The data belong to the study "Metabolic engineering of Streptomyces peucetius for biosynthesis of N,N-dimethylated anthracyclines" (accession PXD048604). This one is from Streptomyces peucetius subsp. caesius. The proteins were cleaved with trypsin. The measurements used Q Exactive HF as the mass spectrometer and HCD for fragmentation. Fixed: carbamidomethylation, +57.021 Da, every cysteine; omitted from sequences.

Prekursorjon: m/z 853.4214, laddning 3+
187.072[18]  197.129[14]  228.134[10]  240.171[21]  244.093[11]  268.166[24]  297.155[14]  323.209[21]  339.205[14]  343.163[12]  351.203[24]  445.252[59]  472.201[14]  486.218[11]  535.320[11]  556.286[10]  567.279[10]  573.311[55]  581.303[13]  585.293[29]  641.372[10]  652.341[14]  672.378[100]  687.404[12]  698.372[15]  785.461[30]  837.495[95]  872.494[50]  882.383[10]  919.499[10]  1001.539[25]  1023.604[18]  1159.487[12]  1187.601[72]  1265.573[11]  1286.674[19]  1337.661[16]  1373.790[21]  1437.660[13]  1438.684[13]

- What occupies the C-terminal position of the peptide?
  The residue is arginine (R).

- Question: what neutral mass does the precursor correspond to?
  2557.242 Da. Working: subtract the proton mass 1.00728 from the m/z, then multiply by 3.

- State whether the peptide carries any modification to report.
  No, there is none to report.

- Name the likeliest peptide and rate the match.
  {"IEDGAVIGDECLVGEESIVQGNVR": "near certain"}

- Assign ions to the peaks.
  int GE (187.072); int VQ (228.134); int DGA (244.093); int DGAV (343.163); y4 (445.252); b5 (486.218); y5-NH3 (556.286); b6-H2O (567.279); y5 (573.311); b6 (585.293); y6 (672.378); b7 (698.372); y7 (785.461); y8 (872.494); y9 (1001.539); b11 (1159.487); y11 (1187.601); y12 (1286.674)

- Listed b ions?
  b5, b6, b7 and b11.

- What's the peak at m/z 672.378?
  At m/z 672.378 the ion is y6, which denotes the last 6 residues (VQGNVR), charge 1+.

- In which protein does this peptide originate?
  Mannose-1-phosphate guanyltransferase (OGH68_05600, A0ABY6IHB4), residues 72 to 95.

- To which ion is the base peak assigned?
  You are looking at y6 at m/z 672.378, which corresponds to the last 6 residues (VQGNVR), charge 1+.